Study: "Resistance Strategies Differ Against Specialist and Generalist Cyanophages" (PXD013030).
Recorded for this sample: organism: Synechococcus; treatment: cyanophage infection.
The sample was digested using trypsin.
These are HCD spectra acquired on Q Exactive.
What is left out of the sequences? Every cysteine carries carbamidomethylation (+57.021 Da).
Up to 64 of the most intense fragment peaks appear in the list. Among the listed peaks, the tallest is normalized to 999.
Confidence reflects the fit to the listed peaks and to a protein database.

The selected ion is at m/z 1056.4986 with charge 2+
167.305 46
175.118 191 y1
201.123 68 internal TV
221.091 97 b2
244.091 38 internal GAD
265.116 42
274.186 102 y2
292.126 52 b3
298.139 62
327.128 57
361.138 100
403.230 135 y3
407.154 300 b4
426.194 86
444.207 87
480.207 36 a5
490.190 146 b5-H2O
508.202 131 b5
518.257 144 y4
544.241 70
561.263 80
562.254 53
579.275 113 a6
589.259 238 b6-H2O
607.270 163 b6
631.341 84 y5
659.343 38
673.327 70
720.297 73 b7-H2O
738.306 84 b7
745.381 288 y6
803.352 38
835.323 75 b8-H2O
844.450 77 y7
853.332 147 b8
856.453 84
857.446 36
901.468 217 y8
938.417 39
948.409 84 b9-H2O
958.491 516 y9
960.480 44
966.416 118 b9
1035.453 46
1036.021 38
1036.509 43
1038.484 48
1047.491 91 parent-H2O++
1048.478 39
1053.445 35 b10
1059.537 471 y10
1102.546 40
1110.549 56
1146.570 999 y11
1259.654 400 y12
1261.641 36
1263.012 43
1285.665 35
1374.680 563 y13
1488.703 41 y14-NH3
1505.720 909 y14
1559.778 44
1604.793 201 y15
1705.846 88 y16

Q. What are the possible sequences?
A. YGADTVMDLSTGGVNLDEVR
How sure: 0.99

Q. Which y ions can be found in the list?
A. y1, y2, y3, y4, y5, y6, y7, y8, y9, y10, y11, y12, y13, y14, y15 and y16.

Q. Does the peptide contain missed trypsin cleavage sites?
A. None present.

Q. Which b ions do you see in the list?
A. b2, b3, b4, b5, b6, b7, b8, b9 and b10.